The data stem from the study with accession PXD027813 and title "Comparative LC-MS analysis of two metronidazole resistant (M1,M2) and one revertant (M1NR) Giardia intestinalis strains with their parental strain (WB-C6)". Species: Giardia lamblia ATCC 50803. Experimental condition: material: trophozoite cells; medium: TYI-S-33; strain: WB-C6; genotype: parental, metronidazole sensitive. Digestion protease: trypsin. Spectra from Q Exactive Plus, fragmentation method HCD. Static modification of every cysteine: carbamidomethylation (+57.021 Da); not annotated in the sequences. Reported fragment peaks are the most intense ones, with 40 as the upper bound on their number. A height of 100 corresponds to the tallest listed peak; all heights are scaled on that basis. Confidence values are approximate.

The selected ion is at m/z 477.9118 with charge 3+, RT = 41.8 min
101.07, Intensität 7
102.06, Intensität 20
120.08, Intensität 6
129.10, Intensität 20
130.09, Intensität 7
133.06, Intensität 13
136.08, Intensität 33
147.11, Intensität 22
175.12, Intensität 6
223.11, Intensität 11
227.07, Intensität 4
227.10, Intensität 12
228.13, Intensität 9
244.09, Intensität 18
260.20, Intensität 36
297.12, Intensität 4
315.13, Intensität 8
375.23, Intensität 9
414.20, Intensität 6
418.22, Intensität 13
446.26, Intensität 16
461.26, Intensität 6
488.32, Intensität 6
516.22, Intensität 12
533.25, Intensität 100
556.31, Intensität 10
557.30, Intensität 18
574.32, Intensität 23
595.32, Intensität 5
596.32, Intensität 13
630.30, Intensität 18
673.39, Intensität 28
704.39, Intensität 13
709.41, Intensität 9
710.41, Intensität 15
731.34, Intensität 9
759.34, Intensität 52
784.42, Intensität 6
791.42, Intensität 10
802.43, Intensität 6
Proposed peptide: RFNDPEVQADLK [secure]
PTMs: none; Molecular formula: C62H98N18O21; Error: -1.3 ppm; Share of listed intensity explained: 74%; Cleavages seen: 9 of 11; Protein match: Cytosolic heat shock protein 70 (GL50803_0088765, A8BCR6); Protein positions: 77-88; Precursor neutral mass: 1430.714 Da; Order not fixed by the main ion series: R1-N3
What each peak is:
101.07, Intensität 7 immonium Q
102.06, Intensität 20 immonium E
120.08, Intensität 6 immonium F
129.10, Intensität 20 y1-H2O
130.09, Intensität 7 y1-NH3
133.06, Intensität 13 ?
136.08, Intensität 33 ?
147.11, Intensität 22 y1
175.12, Intensität 6 ?
223.11, Intensität 11 ?
227.07, Intensität 4 ?
227.10, Intensität 12 int PE
228.13, Intensität 9 int VQ
244.09, Intensität 18 ?
260.20, Intensität 36 y2
297.12, Intensität 4 ?
315.13, Intensität 8 int QAD
375.23, Intensität 9 y3
414.20, Intensität 6 int VQAD
418.22, Intensität 13 b3
446.26, Intensität 16 y4
461.26, Intensität 6 ?
488.32, Intensität 6 ?
516.22, Intensität 12 b4-NH3
533.25, Intensität 100 b4
556.31, Intensität 10 y5-H2O
557.30, Intensität 18 y5-NH3
574.32, Intensität 23 y5
595.32, Intensität 5 ?
596.32, Intensität 13 ?
630.30, Intensität 18 b5
673.39, Intensität 28 y6
704.39, Intensität 13 ?
709.41, Intensität 9 ?
710.41, Intensität 15 ?
731.34, Intensität 9 a6
759.34, Intensität 52 b6
784.42, Intensität 6 y7-H2O
791.42, Intensität 10 ?
802.43, Intensität 6 y7